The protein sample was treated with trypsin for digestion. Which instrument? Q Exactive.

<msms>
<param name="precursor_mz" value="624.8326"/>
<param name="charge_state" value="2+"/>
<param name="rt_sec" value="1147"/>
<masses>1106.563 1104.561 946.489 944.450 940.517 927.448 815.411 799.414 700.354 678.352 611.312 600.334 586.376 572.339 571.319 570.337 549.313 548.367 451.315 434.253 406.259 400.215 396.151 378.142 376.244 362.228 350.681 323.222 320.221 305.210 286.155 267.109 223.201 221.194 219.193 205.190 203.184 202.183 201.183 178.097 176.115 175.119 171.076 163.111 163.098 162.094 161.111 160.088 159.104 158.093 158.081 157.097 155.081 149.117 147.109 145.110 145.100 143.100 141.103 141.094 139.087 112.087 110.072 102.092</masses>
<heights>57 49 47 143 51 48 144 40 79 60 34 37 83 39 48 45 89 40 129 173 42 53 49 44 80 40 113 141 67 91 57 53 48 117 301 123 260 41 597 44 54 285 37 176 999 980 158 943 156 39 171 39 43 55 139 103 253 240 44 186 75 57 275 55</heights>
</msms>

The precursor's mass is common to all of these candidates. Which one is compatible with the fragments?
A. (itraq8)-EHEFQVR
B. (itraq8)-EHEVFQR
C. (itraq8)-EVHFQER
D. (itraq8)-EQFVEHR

Choice B, (itraq8)-EHEVFQR. Matched b and y ions per candidate: 7 for A, 10 for B, 3 for C and 3 for D.

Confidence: 0.99
Explained peaks:
- y1, 175.12
- y4, 549.31
- y5, 678.35
- y6, 815.41
- b1, 434.25
- b2, 571.32
- b3, 700.35
- b4, 799.41
- b4^2, 400.22
- b5, 946.49
- y1-NH3, 158.09
- a1, 406.26
- Imm-H, 110.07
- Imm-R-NH3, 112.09
- cleaved tag, 305.21